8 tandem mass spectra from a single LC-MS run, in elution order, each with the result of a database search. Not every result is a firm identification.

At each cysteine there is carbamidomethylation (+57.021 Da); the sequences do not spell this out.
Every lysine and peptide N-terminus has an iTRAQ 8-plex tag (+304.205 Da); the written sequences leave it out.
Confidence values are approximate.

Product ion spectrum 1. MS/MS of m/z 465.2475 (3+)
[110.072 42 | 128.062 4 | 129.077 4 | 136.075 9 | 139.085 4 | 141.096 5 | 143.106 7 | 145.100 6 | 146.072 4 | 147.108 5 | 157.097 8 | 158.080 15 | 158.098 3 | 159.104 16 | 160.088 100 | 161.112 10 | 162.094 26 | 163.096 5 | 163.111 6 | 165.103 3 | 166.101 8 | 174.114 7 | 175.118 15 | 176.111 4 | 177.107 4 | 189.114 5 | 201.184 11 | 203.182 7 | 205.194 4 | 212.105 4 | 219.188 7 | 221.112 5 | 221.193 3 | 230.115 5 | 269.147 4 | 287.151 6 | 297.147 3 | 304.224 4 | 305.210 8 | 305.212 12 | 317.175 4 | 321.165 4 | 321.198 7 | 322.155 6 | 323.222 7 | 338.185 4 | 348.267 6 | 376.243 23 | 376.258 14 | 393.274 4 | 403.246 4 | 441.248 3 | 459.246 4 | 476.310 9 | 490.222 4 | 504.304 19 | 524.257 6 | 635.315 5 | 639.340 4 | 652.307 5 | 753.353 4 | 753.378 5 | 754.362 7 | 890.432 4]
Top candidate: AQHTQWYR
Reliability: 0.98
Mods: only the fixed ones; Share of listed intensity explained: 27%; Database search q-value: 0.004; From protein: Rab11 family-interacting protein 5 (Rab11fip5, Q8R361); Protein's organism: Mus musculus
Annotated peaks: y1 175.118 | y2 338.185 | y3 524.257 | y5 753.378 | y6 890.432 | b1 376.243 | b2 504.304 | a2 476.310 | p-H2O+++ 459.246 | H immonium 110.072 | Y immonium 136.075 | tag ion 305.212

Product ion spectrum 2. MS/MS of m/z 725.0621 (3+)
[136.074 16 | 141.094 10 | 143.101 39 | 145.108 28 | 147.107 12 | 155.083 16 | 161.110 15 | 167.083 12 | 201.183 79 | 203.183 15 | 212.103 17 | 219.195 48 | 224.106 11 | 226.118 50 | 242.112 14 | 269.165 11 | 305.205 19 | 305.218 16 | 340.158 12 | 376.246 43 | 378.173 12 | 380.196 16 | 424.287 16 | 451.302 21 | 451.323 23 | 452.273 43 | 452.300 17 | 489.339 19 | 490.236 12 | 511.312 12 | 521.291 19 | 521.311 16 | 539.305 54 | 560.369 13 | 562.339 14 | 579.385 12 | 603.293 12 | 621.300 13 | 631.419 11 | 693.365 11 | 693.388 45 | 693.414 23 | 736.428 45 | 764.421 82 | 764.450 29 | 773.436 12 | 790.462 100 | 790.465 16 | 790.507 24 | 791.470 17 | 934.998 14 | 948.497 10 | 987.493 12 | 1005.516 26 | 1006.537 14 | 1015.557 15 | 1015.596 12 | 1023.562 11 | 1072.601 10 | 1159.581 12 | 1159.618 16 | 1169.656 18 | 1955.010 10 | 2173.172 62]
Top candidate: ALAAGGYDVEKNNSR
Reliability: 0.90
Mods: only the fixed ones; Share of listed intensity explained: 14%; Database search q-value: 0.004
Annotated peaks: y4 490.236 | b1 376.246 | b2 489.339 | b3 560.369 | b4 631.419 | b8-H2O 1005.516 | p 2173.172 | Y immonium 136.074

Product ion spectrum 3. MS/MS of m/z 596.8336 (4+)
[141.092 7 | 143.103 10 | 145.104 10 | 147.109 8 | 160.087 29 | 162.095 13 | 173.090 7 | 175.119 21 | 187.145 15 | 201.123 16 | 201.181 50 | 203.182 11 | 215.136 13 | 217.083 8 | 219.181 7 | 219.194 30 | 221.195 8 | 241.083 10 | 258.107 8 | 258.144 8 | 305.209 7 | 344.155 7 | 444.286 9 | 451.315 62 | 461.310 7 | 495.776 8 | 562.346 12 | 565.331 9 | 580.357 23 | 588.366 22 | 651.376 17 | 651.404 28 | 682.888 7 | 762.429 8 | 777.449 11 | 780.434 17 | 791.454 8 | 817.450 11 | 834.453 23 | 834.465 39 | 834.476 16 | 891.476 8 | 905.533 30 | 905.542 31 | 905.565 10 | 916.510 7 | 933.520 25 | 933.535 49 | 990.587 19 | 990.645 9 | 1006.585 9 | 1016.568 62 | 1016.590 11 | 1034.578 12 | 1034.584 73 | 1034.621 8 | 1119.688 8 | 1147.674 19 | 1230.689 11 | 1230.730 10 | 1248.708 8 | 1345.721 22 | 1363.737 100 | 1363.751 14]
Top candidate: RSTQGVTLTDLQEAEK
Reliability: 0.99
Mods: only the fixed ones; Share of listed intensity explained: 40%; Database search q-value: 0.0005
Annotated peaks: y1 451.315 | y2 580.357 | y3 651.404 | y4 780.434 | b1 461.310 | b4 777.449 | b5 834.476 | b6 933.535 | b7 1034.584 | b8 1147.674 | b9 1248.708 | b10 1363.751 | y2-H2O 562.346 | y4-H2O 762.429 | y5-NH3 891.476 | b5-NH3 817.450 | b6-NH3 916.510 | b7-H2O 1016.590 | b8-H2O++ 565.331 | b9-H2O 1230.689 | b10-H2O 1345.721 | a6 905.542 | a7 1006.585 | int. GVT 258.144 | tag ion 305.209

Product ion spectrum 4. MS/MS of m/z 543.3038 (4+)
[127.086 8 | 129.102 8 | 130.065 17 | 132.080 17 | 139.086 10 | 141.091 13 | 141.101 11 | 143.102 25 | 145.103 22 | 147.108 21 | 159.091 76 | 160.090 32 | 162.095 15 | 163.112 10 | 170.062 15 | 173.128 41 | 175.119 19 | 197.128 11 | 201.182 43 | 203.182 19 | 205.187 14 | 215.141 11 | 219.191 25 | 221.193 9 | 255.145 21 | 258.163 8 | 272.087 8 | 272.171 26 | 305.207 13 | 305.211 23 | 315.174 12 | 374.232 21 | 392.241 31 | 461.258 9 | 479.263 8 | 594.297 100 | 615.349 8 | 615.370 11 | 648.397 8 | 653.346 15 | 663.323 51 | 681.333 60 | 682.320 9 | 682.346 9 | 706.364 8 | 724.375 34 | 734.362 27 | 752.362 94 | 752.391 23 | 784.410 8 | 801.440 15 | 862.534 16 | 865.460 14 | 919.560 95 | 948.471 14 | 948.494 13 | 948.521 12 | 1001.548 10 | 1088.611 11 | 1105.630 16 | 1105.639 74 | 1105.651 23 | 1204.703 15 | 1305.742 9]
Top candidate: SSDSALTVWGTGKPR
Reliability: 0.99
Mods: only the fixed ones; Share of listed intensity explained: 56%; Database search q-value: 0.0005; From protein: GDP-L-fucose synthase (Gfus, P23591); Protein's organism: Mus musculus
Annotated peaks: y1 175.119 | y2 272.171 | y5 862.534 | y6 919.560 | y7 1105.639 | y8 1204.703 | y9 1305.742 | b1 392.241 | b3 594.297 | b4 681.333 | b5 752.362 | b6 865.460 | y2-NH3 255.145 | y7-NH3 1088.611 | b2-H2O 461.258 | b4-H2O 663.323 | b5-H2O 734.362 | b7-H2O 948.494 | a5 724.375 | int. GTGK 648.397 | W immonium 159.091 | tag ion 305.211

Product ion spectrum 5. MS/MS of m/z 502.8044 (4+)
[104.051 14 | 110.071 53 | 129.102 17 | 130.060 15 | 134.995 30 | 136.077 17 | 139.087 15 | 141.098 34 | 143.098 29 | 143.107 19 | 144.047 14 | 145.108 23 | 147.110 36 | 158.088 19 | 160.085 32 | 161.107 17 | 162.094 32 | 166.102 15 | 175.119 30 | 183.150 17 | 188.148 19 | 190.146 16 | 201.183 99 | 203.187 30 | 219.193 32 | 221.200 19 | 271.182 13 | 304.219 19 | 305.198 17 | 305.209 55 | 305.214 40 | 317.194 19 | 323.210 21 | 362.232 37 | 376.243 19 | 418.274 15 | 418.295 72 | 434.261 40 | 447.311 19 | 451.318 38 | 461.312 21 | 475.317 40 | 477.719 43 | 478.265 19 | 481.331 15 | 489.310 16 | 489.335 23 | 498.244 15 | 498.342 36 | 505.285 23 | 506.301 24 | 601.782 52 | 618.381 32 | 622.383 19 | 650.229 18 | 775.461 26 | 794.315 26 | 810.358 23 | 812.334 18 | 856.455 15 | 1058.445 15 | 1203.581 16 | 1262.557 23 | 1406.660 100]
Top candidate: IAEMTDIKPILR
Reliability: 0.90
Mods: only the fixed ones; Share of listed intensity explained: 15%; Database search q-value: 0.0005; From protein: Presequence protease, mitochondrial (Pitrm1, Q8K411); Protein's organism: Mus musculus
Annotated peaks: y1 175.119 | y4 498.342 | b1 418.295 | b2 489.335 | b3 618.381 | y2-NH3 271.182 | M immonium 104.051 | tag ion 305.214

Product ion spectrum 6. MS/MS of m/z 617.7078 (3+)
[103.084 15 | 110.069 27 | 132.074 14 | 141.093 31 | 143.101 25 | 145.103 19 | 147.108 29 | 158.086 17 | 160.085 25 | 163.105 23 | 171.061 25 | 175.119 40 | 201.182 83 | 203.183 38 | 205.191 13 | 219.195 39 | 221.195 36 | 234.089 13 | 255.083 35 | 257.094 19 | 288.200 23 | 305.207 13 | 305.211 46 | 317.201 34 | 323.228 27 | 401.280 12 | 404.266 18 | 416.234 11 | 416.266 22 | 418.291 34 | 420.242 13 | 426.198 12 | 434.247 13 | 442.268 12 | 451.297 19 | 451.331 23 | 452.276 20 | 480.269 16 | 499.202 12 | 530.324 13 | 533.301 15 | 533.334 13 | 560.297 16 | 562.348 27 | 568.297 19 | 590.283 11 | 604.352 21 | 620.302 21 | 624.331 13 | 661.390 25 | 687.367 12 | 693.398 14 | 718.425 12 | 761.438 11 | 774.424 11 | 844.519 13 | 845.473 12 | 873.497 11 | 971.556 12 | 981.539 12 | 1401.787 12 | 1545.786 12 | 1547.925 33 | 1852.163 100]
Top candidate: DAEKIRELLR
Reliability: 0.40
Other candidates: LDQVEKELLR (0.35)
Annotated peaks (best match): y1 175.119 | y2 288.200 | y3 401.280 | y4 530.324 | b1 420.242 | b3 620.302 | b6++ 661.390 | tag ion 305.211

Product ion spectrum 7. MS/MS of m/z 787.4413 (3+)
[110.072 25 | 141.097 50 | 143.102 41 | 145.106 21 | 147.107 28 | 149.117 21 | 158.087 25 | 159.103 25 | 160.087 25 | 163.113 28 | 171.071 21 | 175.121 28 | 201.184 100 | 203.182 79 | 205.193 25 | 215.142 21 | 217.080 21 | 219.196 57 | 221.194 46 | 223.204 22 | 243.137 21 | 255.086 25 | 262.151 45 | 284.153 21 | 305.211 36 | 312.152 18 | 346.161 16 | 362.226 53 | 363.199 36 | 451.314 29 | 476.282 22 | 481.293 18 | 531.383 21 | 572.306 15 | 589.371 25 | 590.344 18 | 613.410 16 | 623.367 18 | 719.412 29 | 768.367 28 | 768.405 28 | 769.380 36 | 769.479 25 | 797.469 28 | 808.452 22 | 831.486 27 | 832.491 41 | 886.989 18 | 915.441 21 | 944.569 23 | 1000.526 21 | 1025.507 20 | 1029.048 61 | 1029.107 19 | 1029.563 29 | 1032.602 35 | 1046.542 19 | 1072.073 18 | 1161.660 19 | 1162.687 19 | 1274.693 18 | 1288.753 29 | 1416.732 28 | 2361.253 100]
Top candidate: GFGSDKESILELITSR
Reliability: 0.90
Mods: only the fixed ones; Share of listed intensity explained: 15%; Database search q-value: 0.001
Annotated peaks: y1 175.121 | y2 262.151 | y3 363.199 | y4 476.282 | y5 589.371 | y7 831.486 | y8 944.569 | b8 1416.732 | y10-NH3++ 572.306 | tag ion 305.211

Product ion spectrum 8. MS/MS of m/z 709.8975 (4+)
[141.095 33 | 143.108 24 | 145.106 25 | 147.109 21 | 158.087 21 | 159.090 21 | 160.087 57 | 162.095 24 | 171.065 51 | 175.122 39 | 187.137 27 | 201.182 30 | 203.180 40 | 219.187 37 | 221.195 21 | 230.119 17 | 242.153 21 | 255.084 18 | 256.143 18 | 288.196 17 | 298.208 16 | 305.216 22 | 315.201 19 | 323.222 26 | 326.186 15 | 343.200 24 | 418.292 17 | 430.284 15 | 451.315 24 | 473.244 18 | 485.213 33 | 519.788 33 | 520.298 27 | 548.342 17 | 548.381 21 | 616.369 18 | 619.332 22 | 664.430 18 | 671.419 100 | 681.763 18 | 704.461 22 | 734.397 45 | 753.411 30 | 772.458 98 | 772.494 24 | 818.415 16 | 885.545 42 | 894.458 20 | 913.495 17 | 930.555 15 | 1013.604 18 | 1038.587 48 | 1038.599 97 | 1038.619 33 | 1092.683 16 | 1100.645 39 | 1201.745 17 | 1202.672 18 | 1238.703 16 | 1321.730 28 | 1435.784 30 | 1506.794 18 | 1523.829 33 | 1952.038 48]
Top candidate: GKEDPWNSITSGALTGAILAAR
Reliability: 0.90
Mods: only the fixed ones; Share of listed intensity explained: 33%; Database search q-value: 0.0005; From protein: Mitochondrial import inner membrane translocase subunit Tim17-A (Timm17a, Q9Z0V8); Protein's organism: Mus musculus
Annotated peaks: y1 175.122 | y4 430.284 | y7 671.419 | y8 772.458 | y9 885.545 | y11 1013.604 | y12 1100.645 | b4 1038.599 | b6 1321.730 | b7 1435.784 | b13 1952.038 | int. PWNS 485.213 | W immonium 159.090

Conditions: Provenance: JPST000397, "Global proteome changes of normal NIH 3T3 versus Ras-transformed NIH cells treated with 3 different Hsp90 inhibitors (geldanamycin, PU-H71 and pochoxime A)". The sample under study is from Mus musculus. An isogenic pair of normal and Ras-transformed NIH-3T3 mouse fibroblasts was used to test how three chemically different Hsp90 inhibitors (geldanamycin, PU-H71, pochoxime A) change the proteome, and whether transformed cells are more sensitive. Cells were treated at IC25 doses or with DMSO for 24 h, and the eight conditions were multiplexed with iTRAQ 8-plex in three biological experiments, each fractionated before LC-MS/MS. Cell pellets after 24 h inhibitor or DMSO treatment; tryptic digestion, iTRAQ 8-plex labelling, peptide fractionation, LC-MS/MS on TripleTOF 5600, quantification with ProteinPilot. Sample conditions: material: cultured fibroblast cells; time: 24 h treatment; medium: DMEM with 10% fetal bovine serum; mixed in run: normal NIH-3T3 and Ras-transformed NIH-3T3 cells treated with vehicle (DMSO), geldanamycin, PU-H71 or pochoxime A. Enzyme used for proteolysis: trypsin. Mass spectrometer used: TripleTOF 5600.